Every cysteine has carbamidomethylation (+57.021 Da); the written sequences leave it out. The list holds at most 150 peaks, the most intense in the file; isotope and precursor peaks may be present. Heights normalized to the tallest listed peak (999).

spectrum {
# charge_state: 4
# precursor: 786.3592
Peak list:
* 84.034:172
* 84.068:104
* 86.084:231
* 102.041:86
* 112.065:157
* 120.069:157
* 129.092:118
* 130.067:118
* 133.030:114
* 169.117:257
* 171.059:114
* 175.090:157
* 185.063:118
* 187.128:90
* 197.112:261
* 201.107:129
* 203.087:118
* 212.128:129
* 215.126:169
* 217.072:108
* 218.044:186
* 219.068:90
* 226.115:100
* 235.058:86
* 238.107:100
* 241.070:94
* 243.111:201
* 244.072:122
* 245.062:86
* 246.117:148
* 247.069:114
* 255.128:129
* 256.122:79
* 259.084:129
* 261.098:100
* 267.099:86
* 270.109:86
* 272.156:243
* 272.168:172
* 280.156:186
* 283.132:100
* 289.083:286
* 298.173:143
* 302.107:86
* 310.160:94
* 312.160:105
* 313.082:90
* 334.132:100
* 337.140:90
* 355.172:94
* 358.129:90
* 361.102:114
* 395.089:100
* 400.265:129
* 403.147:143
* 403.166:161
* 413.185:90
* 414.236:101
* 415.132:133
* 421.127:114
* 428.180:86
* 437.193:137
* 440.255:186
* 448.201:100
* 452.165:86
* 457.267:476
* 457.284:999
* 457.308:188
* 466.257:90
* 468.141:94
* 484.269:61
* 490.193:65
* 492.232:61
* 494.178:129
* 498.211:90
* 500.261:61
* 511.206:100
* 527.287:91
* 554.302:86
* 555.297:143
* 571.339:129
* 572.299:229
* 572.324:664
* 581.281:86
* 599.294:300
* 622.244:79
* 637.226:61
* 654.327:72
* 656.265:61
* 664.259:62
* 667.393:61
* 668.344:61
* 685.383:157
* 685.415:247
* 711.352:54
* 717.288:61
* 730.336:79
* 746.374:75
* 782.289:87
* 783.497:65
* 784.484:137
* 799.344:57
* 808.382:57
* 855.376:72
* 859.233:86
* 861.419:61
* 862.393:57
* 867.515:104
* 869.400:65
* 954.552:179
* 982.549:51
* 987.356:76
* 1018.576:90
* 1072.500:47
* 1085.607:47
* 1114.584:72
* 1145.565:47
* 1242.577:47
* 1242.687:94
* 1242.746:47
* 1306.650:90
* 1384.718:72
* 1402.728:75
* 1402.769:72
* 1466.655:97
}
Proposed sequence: TTPVTWDMNCLEEVCGACSM[Oxidation]VIN[Deamidated]GKPR (prob. 50%)
Peaks accounted for: [(272.168, "y2 +PR"), (400.265, "y3 +K"), (457.284, "y4 +G"), (572.324, "y5 +N[Deamidated]"), (466.257, "y8^2 +M[Oxidation]VI"), (1306.650, "y12"), (1466.655, "y13 +C"), (440.255, "y4-NH3"), (555.297, "y5-NH3"), (581.281, "y10-NH3^2"), (668.344, "b6-H2O"), (272.156, "a3"), (403.166, "internal CLE"), (414.236, "internal IN[Deamidated]GK")]

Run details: The material is from Bacillus subtilis. Digestion was done with trypsin. Instrument = TripleTOF 5600.